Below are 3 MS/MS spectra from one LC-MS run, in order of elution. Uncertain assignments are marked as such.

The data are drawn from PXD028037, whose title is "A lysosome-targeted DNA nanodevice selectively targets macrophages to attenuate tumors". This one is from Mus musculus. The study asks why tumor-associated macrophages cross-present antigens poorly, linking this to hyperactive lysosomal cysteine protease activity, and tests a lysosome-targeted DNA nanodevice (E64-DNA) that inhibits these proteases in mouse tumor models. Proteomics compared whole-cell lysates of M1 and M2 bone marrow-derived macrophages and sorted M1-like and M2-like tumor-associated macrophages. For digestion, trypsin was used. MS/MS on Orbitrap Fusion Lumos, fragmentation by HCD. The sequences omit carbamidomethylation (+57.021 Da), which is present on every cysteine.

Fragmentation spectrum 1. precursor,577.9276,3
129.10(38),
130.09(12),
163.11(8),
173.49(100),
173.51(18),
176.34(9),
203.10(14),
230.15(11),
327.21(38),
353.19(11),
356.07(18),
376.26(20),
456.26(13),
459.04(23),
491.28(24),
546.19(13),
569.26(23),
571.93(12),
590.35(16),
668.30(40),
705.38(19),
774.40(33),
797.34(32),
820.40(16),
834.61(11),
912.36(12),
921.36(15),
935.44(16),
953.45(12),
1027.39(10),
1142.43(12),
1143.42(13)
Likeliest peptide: RVAED(-h2o)DEDDDVDTKK
Est. probability: 45%
Runners-up: RVAEDD(-h2o)EDDDVDTKK, probability 45%
Precursor neutral mass: 1730.761 Da
Peak annotations (best match):
129.10(38) y1-H2O,
130.09(12) y1-NH3,
163.11(8) unassigned,
173.49(100) unassigned,
173.51(18) unassigned,
176.34(9) unassigned,
203.10(14) unassigned,
230.15(11) internal TK,
327.21(38) b3,
353.19(11) y6^2,
356.07(18) unassigned,
376.26(20) y3,
456.26(13) b4,
459.04(23) unassigned,
491.28(24) y4,
546.19(13) unassigned,
569.26(23) unassigned,
571.93(12) precursor-H2O^3,
590.35(16) y5,
668.30(40) b6,
705.38(19) y6,
774.40(33) unassigned,
797.34(32) b7,
820.40(16) y7,
834.61(11) unassigned,
912.36(12) b8,
921.36(15) unassigned,
935.44(16) y8,
953.45(12) unassigned,
1027.39(10) b9,
1142.43(12) b10,
1143.42(13) unassigned

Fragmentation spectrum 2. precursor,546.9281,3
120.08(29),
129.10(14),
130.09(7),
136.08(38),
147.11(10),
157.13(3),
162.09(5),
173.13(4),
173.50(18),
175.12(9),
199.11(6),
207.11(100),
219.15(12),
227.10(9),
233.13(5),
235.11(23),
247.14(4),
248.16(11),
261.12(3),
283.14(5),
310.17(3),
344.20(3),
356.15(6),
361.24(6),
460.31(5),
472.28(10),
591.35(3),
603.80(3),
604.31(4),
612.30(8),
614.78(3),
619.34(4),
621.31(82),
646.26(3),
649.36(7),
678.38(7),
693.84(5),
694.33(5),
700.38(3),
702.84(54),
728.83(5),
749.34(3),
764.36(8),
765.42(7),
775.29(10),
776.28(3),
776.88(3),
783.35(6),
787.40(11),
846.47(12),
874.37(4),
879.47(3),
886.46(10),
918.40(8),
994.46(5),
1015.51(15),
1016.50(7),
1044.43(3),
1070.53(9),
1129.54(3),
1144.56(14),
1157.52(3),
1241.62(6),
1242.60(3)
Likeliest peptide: SFYPEEVSSMVLTK and a sodium ion in place of a proton (+21.982 Da), position not fixed by the fragments
Est. probability: 90%
Runners-up: -
Precursor neutral mass: 1637.762 Da
Peak annotations:
120.08(29) imm(F),
129.10(14) y1-H2O,
130.09(7) y1-NH3,
136.08(38) imm(Y),
147.11(10) y1,
157.13(3) unassigned,
162.09(5) unassigned,
173.13(4) unassigned,
173.50(18) unassigned,
175.12(9) unassigned,
199.11(6) internal PE-CO,
207.11(100) a2,
219.15(12) unassigned,
227.10(9) internal PE,
233.13(5) internal YP-CO,
235.11(23) b2,
247.14(4) unassigned,
248.16(11) y2,
261.12(3) internal YP,
283.14(5) unassigned,
310.17(3) unassigned,
344.20(3) internal MVL,
356.15(6) unassigned,
361.24(6) y3,
460.31(5) y4,
472.28(10) unassigned,
591.35(3) y5,
603.80(3) unassigned,
604.31(4) unassigned,
612.30(8) y11-H2O^2,
614.78(3) unassigned,
619.34(4) unassigned,
621.31(82) y11^2,
646.26(3) unassigned,
649.36(7) unassigned,
678.38(7) y6,
693.84(5) y12-H2O^2,
694.33(5) y12-NH3^2,
700.38(3) unassigned,
702.84(54) y12^2,
728.83(5) unassigned,
749.34(3) unassigned,
764.36(8) unassigned,
765.42(7) y7,
775.29(10) b6,
776.28(3) unassigned,
776.88(3) unassigned,
783.35(6) unassigned,
787.40(11) unassigned,
846.47(12) y8-H2O,
874.37(4) b7,
879.47(3) unassigned,
886.46(10) unassigned,
918.40(8) unassigned,
994.46(5) unassigned,
1015.51(15) y9,
1016.50(7) unassigned,
1044.43(3) unassigned,
1070.53(9) unassigned,
1129.54(3) unassigned,
1144.56(14) y10,
1157.52(3) unassigned,
1241.62(6) y11,
1242.60(3) unassigned

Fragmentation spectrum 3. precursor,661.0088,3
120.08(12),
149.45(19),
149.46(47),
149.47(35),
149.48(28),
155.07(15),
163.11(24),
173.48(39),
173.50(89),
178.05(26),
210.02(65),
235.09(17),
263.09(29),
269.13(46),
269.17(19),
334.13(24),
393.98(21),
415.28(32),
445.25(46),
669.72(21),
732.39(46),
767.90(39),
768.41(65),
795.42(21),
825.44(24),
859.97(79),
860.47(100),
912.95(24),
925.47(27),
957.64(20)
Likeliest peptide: no peptide assigned
Precursor neutral mass: 1980.005 Da